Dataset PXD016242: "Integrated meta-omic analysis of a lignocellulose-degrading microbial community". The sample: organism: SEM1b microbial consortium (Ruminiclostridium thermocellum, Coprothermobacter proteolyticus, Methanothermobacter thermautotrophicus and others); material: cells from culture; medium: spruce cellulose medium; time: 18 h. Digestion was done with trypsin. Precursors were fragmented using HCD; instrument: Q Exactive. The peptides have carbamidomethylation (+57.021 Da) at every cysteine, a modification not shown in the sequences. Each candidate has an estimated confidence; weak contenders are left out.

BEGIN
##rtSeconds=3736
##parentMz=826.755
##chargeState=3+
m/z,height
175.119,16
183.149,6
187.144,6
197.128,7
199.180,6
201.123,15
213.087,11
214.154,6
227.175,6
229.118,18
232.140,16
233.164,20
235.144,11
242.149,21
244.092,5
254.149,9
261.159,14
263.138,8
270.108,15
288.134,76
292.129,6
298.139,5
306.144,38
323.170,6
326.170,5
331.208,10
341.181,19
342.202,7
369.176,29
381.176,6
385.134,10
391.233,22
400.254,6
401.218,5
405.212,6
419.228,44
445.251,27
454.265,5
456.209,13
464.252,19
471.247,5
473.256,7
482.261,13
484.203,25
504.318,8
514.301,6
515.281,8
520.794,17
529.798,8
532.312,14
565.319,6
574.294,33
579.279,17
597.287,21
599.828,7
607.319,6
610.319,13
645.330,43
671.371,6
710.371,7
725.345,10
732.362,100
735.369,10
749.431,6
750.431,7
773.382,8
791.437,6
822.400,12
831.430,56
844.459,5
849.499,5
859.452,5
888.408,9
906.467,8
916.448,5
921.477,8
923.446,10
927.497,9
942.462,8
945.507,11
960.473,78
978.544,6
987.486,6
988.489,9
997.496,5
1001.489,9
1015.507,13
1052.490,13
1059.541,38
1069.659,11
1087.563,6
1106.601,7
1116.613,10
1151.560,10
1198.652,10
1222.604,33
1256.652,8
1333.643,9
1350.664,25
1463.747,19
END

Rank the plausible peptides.
GTFIIDPDGVIQYVEVSAENVGR
Confidence: almost certain

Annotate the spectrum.
175.119 [y1]; 199.180 [int(II-CO)]; 201.123 [int(ID-CO)]; 213.087 [int(DP)]; 214.154 [int(IQ-CO)]; 227.175 [int(II)]; 229.118 [int(ID)]; 232.140 [y2]; 233.164 [int(FI-CO)]; 235.144 [int(YV-CO)]; 242.149 [int(IQ)]; 244.092 [int(EN)]; 261.159 [int(FI)]; 263.138 [int(YV)]; 270.108 [int(PDG)]; 288.134 [b3-H2O]; 292.129 [int(QY)]; 306.144 [b3]; 323.170 [y6++]; 326.170 [int(IDP)]; 331.208 [y3]; 342.202 [int(IID)]; 369.176 [int(PDGV)]; 385.134 [int(DPDG)]; 391.233 [a4]; 401.218 [b4-H2O]; 405.212 [int(IQY)]; 419.228 [b4]; 445.251 [y4]; 482.261 [int(PDGVI)]; 504.318 [a5]; 514.301 [b5-H2O]; 532.312 [b5]; 574.294 [y5]; 610.319 [int(PDGVIQ)]; 645.330 [y6]; 732.362 [y7]; 831.430 [y8]; 916.448 [b9]; 942.462 [y9-H2O]; 960.473 [y9]; 997.496 [b10-H2O]; 1015.507 [b10]; 1059.541 [y10]; 1222.604 [y11]; 1256.652 [b12]; 1333.643 [y12-NH3]; 1350.664 [y12]; 1463.747 [y13]